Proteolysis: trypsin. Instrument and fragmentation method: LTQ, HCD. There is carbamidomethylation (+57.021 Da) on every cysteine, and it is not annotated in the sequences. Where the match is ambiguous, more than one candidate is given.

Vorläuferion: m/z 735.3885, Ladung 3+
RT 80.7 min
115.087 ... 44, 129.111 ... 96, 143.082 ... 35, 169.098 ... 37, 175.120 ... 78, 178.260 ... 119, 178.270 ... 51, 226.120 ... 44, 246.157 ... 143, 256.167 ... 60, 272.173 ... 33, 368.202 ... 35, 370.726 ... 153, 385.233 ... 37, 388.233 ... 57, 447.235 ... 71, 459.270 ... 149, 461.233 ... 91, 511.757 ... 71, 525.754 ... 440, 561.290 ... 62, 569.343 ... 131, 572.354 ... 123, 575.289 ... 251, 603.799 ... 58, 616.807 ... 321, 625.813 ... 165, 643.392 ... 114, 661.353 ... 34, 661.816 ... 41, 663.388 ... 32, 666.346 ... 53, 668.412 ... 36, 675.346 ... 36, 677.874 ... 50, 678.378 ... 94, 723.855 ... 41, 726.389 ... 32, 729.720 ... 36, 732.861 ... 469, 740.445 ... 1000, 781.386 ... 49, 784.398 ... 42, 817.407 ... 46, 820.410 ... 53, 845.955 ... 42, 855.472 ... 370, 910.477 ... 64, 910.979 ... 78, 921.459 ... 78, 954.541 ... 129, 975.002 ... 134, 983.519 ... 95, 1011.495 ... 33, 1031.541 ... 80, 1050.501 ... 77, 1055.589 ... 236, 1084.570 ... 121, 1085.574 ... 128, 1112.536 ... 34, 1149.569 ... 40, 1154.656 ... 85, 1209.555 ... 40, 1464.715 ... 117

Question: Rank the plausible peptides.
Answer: AALEENRHEVTVDPAIAAAAR
P(correct): 0.99

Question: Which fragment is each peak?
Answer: y1 at 175.120, y2 at 246.157, y4 at 388.233, y5 at 459.270, y6 at 572.354, y7 at 643.392, y8 at 740.445, y8++ at 370.726, y9 at 855.472, y10 at 954.541, y11 at 1055.589, y12 at 1154.656, y16++ at 845.955, y17++ at 910.477, y18++ at 975.002, y19++ at 1031.541, b2 at 143.082, b3 at 256.167, b7 at 784.398, b8 at 921.459, b8++ at 461.233, b9 at 1050.501, b9++ at 525.754, b10 at 1149.569, b10++ at 575.289, b11++ at 625.813, b12++ at 675.346, b13 at 1464.715, b13++ at 732.861, b14++ at 781.386, b11-H2O++ at 616.807, b12-H2O++ at 666.346, b13-H2O++ at 723.855, a2 at 115.087, precursor-NH3+++ at 729.720, PA internal at 169.098, y17++ M+1 at 910.979

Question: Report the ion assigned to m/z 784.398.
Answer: The ion observed at m/z 784.398 is b7. It represents the first 7 residues (AALEENR), charge 1+.